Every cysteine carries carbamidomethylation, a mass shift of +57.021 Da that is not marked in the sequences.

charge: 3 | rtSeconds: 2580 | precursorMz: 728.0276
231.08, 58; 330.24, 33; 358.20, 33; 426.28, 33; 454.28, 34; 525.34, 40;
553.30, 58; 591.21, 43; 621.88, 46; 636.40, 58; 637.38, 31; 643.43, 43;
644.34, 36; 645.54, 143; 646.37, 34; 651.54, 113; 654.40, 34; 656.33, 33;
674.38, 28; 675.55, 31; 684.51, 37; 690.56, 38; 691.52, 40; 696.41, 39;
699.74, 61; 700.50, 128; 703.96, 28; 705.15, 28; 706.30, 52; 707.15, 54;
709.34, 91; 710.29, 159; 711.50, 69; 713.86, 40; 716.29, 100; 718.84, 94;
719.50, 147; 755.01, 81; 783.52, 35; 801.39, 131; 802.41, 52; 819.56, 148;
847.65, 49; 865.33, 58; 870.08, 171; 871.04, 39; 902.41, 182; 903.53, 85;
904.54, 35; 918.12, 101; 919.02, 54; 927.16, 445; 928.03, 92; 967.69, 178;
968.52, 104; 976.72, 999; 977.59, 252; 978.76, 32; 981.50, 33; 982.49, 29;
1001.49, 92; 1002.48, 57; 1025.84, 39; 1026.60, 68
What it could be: {"MVVNTESNVLM[+15.9949]FQFEHIK": "99%"}
Mods: oxidation on M11
Molecular formula: C97H152N24O29S2
Precursor mass error: +0.5 ppm
Explained intensity: 48%
Neutral mass: 2181.061 Da
Residues whose order the peaks leave open: M1-V2, S7-N8, V9-F12, Q13-K18
Identified fragments: 231.08 -> b2, 330.24 -> b3, 426.28 -> b4-18, 645.54 -> y10-18^2+ or y16-18^3+, 651.54 -> y16^3+, 654.40 -> y10^2+, 674.38 -> b6, 691.52 -> b12^2+, 755.01 -> y12^2+, 801.39 -> y6, 802.41 -> y6 13C, 819.56 -> y13^2+, 870.08 -> y14^2+, 918.12 -> y15-18^2+, 927.16 -> y15^2+, 967.69 -> y16-18^2+, 976.72 -> y16^2+

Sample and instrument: Sample details: run type: standard; material: synthetic tryptic peptide pool. The measurements used Orbitrap Fusion ETD as the mass spectrometer and CID for fragmentation. Expect fragment mass errors of up to 0.5 m/z. Origin: chemical peptide synthesis.